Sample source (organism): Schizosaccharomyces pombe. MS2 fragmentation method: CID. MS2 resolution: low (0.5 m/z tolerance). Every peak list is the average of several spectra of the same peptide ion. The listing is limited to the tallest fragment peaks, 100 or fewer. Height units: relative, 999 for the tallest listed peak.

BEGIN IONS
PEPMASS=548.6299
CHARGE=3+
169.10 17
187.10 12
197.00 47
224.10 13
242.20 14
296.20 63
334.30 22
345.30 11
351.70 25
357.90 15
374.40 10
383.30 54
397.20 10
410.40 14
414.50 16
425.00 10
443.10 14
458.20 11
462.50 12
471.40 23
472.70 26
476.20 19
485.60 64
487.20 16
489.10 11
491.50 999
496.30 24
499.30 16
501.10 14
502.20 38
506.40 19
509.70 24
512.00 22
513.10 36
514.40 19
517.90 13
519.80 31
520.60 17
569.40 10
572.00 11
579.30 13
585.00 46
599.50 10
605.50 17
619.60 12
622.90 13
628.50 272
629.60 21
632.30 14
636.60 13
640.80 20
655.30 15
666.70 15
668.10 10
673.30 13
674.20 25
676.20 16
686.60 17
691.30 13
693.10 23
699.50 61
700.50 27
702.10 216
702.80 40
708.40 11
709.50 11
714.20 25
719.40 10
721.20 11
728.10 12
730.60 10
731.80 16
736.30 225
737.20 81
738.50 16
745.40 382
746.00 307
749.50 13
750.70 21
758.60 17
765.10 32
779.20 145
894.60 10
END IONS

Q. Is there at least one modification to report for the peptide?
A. No modification to report.

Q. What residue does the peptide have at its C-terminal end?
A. Residue: lysine (K).

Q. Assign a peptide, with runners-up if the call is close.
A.
1. GPSFSNLNKPNDLLK - 99%

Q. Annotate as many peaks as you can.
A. 491.50 -> y13-H2O³⁺; 585.00 -> y10²⁺; 628.50 -> y11²⁺; 699.50 -> y6; 700.50 -> y6 isotope; 702.10 -> y12²⁺; 736.30 -> y13-H2O²⁺; 745.40 -> y13²⁺

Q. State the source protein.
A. U3 small nucleolar RNA-associated protein 16 (utp16, O94259), residues 130 to 144.

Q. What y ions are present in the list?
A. y6, y10, y11, y12 and y13.